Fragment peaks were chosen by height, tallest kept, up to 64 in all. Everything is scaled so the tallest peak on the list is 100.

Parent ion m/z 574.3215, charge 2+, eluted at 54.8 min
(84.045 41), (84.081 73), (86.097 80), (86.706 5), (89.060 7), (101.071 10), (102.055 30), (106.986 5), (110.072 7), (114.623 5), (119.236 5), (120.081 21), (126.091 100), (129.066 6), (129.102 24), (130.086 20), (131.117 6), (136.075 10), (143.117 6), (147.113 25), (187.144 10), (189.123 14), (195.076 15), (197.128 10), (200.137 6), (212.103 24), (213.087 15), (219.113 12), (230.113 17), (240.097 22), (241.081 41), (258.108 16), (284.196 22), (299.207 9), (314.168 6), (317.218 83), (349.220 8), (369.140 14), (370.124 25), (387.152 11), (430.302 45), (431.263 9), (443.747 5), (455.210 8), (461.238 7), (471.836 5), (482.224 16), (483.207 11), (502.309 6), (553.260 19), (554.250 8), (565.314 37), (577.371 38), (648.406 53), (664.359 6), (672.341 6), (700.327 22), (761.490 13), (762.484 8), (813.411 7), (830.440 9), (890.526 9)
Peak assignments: 147.113 is y1 | 317.218 is y2 | 430.302 is y3 | 577.371 is y4 | 648.406 is y5 | 761.490 is y6 | 890.526 is y7 | 258.108 is b2 | 387.152 is b3 | 129.102 is y1-H2O | 130.086 is y1-NH3 | 299.207 is y2-H2O | 240.097 is b2-H2O | 241.081 is b2-NH3 | 369.140 is b3-H2O | 370.124 is b3-NH3 | 482.224 is b4-H2O | 483.207 is b4-NH3 | 553.260 is b5-H2O | 554.250 is b5-NH3 | 700.327 is b6-H2O | 813.411 is b7-H2O | 101.071 is a1 | 230.113 is a2 | 565.314 is prec-H2O 2+ | 219.113 is int(AF) | 284.196 is int(LK(ac)) | 314.168 is int(EIA) | 431.263 is int(FLK(ac)) | 461.238 is int(EIAF) | 84.045 is Imm-E-H2O | 84.081 is Imm-K-NH3 | 86.097 is Imm-L/I | 102.055 is Imm-E | 120.081 is Imm-F | 126.091 is Imm-K(ac)-NH3 | 143.117 is Imm-K(ac)
Likeliest peptide: QEEIAFLK(ac)K
ID confidence: 0.99
Mods: acetylation on K8
Calculated monoisotopic mass: 1146.6285 Da
Precursor mass error: -0.0 ppm
Intensity explained: 83%
Organism: Homo sapiens
Residues the ladder does not order: Q1-E2

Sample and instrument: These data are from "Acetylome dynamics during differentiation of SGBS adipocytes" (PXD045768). Sample organism: Homo sapiens. Sample conditions: strain: SGBS; material: differentiating adipocytes (cells); treatment: adipogenic differentiation; extract: acetyl-lysine immunoaffinity enriched peptides. Proteins were cut into peptides with trypsin. MS used: Q Exactive HF.